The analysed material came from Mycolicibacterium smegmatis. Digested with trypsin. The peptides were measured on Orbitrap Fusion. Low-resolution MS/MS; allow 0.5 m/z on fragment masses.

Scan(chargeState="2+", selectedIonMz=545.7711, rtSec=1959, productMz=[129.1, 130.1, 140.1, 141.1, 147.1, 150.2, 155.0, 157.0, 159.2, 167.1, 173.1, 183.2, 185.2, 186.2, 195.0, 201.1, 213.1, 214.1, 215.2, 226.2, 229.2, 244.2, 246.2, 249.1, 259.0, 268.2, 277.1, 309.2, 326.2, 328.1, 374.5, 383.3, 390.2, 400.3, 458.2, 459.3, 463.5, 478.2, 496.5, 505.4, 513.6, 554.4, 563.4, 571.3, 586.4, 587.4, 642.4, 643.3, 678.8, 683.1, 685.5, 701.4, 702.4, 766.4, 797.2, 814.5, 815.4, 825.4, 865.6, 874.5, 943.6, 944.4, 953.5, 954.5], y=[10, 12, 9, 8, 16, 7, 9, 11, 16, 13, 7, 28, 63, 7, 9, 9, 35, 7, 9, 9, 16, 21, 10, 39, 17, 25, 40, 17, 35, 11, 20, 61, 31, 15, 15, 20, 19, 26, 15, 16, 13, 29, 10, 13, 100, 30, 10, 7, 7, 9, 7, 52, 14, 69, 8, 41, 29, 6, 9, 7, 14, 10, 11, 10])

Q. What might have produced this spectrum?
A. M[+15.9949]ELDWRPK
Est. probability: 99%

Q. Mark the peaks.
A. 129.1: y1-18; 130.1: y1-17; 147.1: y1; 159.2: W immonium; 226.2: y2-18; 244.2: y2; 249.1: a2; 259.0: b2-18; 277.1: b2; 383.3: y3-17; 390.2: b3; 400.3: y3; 586.4: y4; 587.4: y4 isotope; 701.4: y5; 702.4: y5 isotope; 814.5: y6; 943.6: y7

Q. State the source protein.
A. NAD dependent epimerase/dehydratase family protein (MSMEG_0386, A0QPG1), residues 349 to 356 (shared; other genes: 1).